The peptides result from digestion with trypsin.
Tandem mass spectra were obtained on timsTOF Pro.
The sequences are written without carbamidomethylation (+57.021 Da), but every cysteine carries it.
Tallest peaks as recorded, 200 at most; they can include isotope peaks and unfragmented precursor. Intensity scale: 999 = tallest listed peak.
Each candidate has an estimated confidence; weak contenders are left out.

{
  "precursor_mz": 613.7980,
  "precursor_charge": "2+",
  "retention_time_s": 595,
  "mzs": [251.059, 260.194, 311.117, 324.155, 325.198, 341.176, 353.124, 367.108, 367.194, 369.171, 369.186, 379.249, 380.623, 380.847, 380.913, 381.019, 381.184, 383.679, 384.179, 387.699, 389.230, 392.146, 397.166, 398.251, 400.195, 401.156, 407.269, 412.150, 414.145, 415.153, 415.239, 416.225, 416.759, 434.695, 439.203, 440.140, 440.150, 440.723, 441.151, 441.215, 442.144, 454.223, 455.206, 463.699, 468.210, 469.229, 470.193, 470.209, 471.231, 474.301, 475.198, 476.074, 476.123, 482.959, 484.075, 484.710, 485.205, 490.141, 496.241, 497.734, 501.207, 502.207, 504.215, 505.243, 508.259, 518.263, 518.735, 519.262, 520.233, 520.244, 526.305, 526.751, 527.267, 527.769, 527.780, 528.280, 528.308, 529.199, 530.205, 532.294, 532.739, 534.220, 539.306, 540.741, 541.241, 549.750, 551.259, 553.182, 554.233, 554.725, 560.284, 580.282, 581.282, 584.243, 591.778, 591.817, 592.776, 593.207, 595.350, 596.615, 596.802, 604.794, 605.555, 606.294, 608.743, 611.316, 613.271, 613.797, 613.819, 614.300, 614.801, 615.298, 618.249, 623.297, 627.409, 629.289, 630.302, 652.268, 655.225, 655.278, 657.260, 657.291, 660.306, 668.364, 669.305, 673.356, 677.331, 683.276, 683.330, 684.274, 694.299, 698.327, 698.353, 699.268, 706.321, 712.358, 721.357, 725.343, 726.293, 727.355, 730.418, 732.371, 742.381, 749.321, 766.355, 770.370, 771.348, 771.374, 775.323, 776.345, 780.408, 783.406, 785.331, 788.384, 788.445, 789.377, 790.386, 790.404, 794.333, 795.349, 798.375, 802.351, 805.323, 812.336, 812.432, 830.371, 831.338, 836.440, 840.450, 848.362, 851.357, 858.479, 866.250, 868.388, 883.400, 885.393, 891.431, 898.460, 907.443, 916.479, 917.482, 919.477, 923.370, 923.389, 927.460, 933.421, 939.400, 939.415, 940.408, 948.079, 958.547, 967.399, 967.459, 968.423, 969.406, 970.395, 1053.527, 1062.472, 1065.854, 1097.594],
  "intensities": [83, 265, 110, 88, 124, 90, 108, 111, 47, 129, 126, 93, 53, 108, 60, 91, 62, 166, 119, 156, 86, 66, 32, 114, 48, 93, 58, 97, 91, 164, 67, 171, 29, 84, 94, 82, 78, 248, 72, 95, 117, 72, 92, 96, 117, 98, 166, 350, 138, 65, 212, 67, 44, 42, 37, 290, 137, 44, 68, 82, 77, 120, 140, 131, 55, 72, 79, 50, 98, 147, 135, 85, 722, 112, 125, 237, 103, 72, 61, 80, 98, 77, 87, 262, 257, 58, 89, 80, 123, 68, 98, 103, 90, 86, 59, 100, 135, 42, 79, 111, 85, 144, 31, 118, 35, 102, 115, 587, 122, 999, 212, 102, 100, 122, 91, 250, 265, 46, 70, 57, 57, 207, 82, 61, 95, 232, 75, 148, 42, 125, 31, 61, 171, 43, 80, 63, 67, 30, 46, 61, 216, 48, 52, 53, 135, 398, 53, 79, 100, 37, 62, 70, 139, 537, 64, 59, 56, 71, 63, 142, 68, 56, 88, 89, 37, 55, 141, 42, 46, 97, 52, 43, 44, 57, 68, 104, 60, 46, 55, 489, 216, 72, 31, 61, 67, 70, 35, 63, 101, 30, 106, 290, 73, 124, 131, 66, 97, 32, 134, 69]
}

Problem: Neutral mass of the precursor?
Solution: Subtract 1.00728 from the m/z and multiply the result by 2: 1225.581 Da.

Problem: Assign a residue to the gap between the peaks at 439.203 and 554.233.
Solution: The match is aspartate (D): gap 115.030, residue mass 115.027.

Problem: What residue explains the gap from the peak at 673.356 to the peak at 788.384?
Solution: The residue matching the gap of 115.028 is aspartate (D), residue mass 115.027.

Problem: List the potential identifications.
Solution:
- [+42.0106]-MHKDEFHLK - 0.99

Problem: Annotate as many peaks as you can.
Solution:
260.194	y2
673.356	y5
788.384	y6
916.479	y7
1053.527	y8
527.267	y8^2+
311.117	b2
439.203	b3
554.233	b4
683.276	b5
967.399	b7
540.741	b8^2+
526.305	y4-H2O
770.370	y6-H2O
771.348	y6-NH3
898.460	y7-H2O
518.263	y8-H2O^2+
812.336	b6-H2O
475.198	b7-H2O^2+
1062.472	b8-H2O
655.278	a5
939.400	a7
604.794	precursor-H2O^2+
613.797	precursor^2+
381.184	HKD internal
520.233	KDEF internal
529.199	DEFH internal
527.769	y8^2+ 13C
541.241	b8^2+ 13C
684.274	b5 13C
771.374	y6-H2O 13C
917.482	y7 13C

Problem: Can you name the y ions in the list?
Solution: y2, y5, y6, y7 and y8.

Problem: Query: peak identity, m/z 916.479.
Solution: Peak at m/z 916.479, assigned y7: the last 7 residues (KDEFHLK), charge 1+.

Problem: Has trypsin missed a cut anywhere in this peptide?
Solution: The chain stayed uncut after K3, which makes 1.